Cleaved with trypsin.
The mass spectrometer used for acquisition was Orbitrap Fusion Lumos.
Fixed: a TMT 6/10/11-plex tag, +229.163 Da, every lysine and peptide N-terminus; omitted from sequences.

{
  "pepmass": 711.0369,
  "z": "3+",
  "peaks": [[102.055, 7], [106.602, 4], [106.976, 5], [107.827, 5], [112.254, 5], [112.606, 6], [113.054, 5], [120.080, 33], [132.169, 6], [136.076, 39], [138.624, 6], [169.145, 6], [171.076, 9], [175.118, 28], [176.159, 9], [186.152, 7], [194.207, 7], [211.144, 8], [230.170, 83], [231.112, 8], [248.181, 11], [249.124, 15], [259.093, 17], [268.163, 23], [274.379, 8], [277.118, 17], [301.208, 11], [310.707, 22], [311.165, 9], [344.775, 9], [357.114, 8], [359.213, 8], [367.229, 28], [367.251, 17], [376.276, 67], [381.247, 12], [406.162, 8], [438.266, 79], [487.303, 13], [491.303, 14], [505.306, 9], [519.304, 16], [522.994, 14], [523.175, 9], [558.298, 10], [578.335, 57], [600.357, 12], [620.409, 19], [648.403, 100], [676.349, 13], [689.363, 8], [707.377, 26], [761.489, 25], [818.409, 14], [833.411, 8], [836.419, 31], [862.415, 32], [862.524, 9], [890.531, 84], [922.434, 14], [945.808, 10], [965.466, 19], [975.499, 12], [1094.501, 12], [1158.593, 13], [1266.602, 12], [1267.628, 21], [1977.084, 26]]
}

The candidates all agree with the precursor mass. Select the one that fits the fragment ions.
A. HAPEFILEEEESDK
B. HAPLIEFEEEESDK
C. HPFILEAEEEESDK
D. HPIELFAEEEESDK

Option B, HAPLIEFEEEESDK.

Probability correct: 99%
Assignments: 102.055 is imm E, 120.080 is imm F, 211.144 is int. PL, 230.170 is whole tag, 249.124 is int. EF-CO, 259.093 is int. EE, 268.163 is b3^2, 277.118 is int. EF, 367.229 is b1, 376.276 is y1, 381.247 is b5^2, 406.162 is int. EFE, 438.266 is b2, 491.303 is y2, 519.304 is b7^2, 578.335 is y3, 620.409 is a4, 648.403 is b4, 689.363 is y4-H2O, 707.377 is y4, 761.489 is b5, 818.409 is y5-H2O, 836.419 is y5, 890.531 is b6, 965.466 is y6, 1094.501 is y7